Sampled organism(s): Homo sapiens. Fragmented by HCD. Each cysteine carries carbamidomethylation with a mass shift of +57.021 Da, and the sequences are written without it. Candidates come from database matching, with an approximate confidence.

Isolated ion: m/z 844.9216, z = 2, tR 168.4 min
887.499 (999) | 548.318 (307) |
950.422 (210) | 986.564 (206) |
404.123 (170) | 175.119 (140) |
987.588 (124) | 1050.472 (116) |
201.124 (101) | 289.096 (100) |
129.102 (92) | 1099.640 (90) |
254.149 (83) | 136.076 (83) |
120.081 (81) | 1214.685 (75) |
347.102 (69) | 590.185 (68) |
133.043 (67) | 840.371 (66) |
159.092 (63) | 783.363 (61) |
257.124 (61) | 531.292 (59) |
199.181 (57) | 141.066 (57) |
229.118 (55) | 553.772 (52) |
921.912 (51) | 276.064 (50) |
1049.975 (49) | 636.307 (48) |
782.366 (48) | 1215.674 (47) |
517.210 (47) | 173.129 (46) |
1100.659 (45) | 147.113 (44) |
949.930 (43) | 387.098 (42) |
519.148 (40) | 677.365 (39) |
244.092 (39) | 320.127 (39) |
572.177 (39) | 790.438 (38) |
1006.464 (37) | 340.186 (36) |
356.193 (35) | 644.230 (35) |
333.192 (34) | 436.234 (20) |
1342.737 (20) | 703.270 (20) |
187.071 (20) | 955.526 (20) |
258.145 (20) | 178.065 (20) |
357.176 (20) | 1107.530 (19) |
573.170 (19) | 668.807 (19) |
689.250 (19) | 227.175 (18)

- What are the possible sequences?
  ADCQDLVPLEPYLR (99%)

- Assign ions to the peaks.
  imm(C(cam)) = 133.043, imm(Y) = 136.076, y1 = 175.119, b2 = 187.071, int DL-CO = 201.124, int DL = 229.118, int QD = 244.092, int DC = 276.064, int CQ = 289.096, int PLE = 340.186, b3 = 347.102, int QDL = 357.176, int DCQ = 404.123, int CQDL = 517.210, int DCQD = 519.148, y4-NH3 = 531.292, y4 = 548.318, b5-H2O = 572.177, b5 = 590.185, y5 = 677.365, b6 = 703.270, y6 = 790.438, y7 = 887.499, y8 = 986.564, y9 = 1099.640, y10 = 1214.685, y11 = 1342.737

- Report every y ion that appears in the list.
  y1, y4, y5, y6, y7, y8, y9, y10 and y11.